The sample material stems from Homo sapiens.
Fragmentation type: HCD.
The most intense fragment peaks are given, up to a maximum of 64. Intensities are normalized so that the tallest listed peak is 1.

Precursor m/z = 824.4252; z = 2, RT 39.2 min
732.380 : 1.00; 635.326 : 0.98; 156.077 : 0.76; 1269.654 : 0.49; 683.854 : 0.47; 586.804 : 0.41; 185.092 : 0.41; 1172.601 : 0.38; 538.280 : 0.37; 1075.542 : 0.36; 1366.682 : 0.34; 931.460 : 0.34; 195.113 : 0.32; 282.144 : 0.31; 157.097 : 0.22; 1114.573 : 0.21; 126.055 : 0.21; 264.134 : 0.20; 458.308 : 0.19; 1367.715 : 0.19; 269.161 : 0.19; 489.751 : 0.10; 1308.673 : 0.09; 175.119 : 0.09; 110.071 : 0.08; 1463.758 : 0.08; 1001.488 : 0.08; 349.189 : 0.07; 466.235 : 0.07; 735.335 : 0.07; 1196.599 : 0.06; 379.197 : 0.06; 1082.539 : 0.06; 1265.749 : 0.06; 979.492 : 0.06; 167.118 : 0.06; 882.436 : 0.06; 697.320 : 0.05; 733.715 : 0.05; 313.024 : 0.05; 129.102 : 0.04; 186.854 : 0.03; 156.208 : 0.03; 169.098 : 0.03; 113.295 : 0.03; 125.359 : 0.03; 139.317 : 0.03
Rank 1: SPPPPPPPPSDEALLH [99%]
Modified residues: none
Theoretical neutral mass: 1646.8304 Da
Mass error: +3.3 ppm
Bond coverage: 8 of 15
Source protein: Leucine zipper putative tumor suppressor 2 (LZTS2, Q9BRK4)
Position in protein: 311-326
Peak annotations:
156.077: y1 +H
269.161: y2 +L
489.751: y9²⁺
1075.542: y10 +P
538.280: y10²⁺
1172.601: y11 +P
586.804: y11²⁺
1269.654: y12 +P
635.326: y12²⁺
1366.682: y13 +P
683.854: y13²⁺
1463.758: y14 +P
732.380: y14²⁺
185.092: b2 +SP
282.144: b3 +P
379.197: b4 +P
264.134: b3-H2O
157.097: a2
167.118: int PP-CO
195.113: int PP
110.071: H immonium